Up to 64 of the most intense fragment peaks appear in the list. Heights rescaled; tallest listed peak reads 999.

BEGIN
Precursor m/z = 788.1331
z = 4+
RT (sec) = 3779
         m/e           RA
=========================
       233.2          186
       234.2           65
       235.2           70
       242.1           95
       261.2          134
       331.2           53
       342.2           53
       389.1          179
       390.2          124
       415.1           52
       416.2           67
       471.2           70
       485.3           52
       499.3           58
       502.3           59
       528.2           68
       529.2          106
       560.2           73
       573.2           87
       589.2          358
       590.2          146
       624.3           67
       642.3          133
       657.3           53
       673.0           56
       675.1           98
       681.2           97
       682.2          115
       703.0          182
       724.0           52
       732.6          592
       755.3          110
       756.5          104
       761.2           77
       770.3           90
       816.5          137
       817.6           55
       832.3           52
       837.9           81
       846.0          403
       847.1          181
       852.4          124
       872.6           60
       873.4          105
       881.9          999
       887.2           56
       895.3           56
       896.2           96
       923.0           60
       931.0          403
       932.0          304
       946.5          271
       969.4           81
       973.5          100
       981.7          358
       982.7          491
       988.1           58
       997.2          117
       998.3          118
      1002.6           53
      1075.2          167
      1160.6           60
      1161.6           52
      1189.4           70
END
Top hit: IGLDQDILEYVTSANIAC[+57.0215]GFHAGDPSVMR (fairly confident, 90%)
PTMs: carbamidomethylation on C18; Precursor error: +2.4 ppm; Matched intensity: 18%; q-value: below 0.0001; From protein: 5-oxoprolinase subunit A (pxpA, P42963); Precursor neutral mass: 3148.503 Da; Residues the ladder does not order: I1-D6, L8-Y10, V11-T12, S13-A14, N15-I16, A17-F20, G23-D24, P25-R29
Fragment annotation: 589.2 -> y5 | 761.2 -> y7 | 832.3 -> y8 | 969.4 -> y9 | 485.3 -> y9^2+ | 703.0 -> y13^2+ | 816.5 -> y15^2+ | 895.3 -> y17^2+ | 642.3 -> b6 | 755.3 -> b7 | 1160.6 -> b10 | 873.4 -> b16^2+ | 624.3 -> b6-H2O | 590.2 -> y5 iso1 | 1161.6 -> b10 iso1

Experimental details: Sample from Bacillus subtilis subsp. subtilis NCIB 3610 = ATCC 6051 = DSM 10. Recorded for this sample: strain: NCIB 3610; material: pellicle biofilm cells; time: 28 h. The proteins underwent trypsin digestion. The fragments were produced by HCD. Low-resolution MS/MS; allow 0.5 m/z on fragment masses.